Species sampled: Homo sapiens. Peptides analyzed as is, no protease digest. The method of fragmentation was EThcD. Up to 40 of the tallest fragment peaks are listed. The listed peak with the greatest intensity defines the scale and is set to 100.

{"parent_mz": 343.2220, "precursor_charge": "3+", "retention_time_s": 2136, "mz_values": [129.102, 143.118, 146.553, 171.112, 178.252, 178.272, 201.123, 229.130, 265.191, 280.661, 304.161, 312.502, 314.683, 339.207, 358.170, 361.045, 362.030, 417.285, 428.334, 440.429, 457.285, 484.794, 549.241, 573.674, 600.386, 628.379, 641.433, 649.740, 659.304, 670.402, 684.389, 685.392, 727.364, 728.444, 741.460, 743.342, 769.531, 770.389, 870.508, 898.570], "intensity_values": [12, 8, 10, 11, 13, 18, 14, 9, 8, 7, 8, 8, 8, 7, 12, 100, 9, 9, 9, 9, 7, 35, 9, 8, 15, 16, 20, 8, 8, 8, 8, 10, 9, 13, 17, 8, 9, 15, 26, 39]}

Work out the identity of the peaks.
129.102 y1-H2O | 600.386 z5 | 641.433 c6 | 728.444 z6 | 769.531 c7 | 898.570 c8

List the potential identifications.
LVAQVIKEK
Probability: 0.99